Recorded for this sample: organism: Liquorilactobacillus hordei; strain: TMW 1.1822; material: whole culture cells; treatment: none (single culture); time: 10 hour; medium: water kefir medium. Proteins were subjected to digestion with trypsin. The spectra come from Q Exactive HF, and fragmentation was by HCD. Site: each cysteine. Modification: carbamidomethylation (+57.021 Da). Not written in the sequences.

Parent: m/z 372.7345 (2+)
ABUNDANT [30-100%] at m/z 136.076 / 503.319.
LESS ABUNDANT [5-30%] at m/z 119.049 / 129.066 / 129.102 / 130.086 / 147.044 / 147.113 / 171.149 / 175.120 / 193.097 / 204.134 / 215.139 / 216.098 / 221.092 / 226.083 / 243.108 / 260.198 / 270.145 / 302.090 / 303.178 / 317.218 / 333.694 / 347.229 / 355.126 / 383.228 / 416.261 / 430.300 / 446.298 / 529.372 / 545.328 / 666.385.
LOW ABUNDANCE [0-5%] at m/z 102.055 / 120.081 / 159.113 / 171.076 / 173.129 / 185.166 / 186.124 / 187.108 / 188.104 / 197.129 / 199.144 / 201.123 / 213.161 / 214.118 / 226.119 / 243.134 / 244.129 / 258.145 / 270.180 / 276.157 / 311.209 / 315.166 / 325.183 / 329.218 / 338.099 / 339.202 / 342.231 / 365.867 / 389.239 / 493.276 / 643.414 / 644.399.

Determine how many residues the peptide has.
A total of 7 residues.

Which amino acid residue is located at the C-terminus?
Lysine (K).

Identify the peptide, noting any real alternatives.
TNVILGK
Certainty: 99%

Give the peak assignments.
129.102 = y(1)-18 | 130.086 = y(1)-17 | 147.113 = y(1) | 186.124 = y(2)-18 | 187.108 = y(2)-17 | 188.104 = a(2) | 204.134 = y(2) | 216.098 = b(2) | 315.166 = b(3) | 317.218 = y(3) | 430.300 = y(4) | 529.372 = y(5) | 643.414 = y(6)

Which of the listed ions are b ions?
b2 and b3.

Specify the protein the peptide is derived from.
23S rRNA (Uracil-5-)-methyltransferase RumA (BSQ49_01930, A0A3Q8CC92, Liquorilactobacillus hordei), residues 251 to 257.

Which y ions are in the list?
y1, y2, y3, y4, y5 and y6.

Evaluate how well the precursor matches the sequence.
m/z (calc) = 372.7343; error = +0.4 ppm.